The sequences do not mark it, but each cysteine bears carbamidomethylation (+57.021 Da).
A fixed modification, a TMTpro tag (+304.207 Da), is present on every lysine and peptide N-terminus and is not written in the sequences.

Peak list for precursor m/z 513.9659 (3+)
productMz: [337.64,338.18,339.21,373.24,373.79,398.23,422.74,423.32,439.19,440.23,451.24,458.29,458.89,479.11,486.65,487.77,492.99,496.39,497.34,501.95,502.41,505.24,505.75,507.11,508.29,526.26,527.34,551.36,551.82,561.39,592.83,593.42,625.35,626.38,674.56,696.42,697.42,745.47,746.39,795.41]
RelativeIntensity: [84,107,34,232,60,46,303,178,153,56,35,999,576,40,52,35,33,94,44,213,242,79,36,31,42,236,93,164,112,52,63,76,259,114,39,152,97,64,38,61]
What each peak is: y2+ = 338.18; y3+ = 439.19; y4+ = 526.26; y5+ = 625.35; y6+ = 696.42; y7+ = 795.41; y7++ = 398.23; b3+ = 561.39; b5+ = 745.47; b5++ = 373.24; b6++ = 422.74; b7++ = 458.29; b9++ = 551.36; b10-H2O++ = 592.83; y3+ 13C = 440.23; y4+ 13C = 527.34; y5+ 13C = 626.38; b5+ 13C = 746.39
Proposed sequence: GQALAVAVSTYR [99%]
Modified residues: only the fixed ones | Elemental formula: C62[13C]7H115N17[15N]2O20 | Monoisotopic mass: 1538.8741 Da | Bonds covered: 7 of 11 | Protein: Diacylglycerol O-acyltransferase (KY5_7376, A0A291QLP0) | Precursor neutral mass: 1538.876 Da | Stretches of unproven order: G1-A3, L4-A5, Y11-R12

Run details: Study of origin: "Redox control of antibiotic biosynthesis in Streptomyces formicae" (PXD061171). Organism of origin: Streptomyces formicae. The sample: material: whole-cell biomass; medium: SFM agar; time: 5 days growth. Protease used: trypsin. Acquisition: CID on Orbitrap Eclipse. Expect fragment mass errors of up to 0.5 m/z.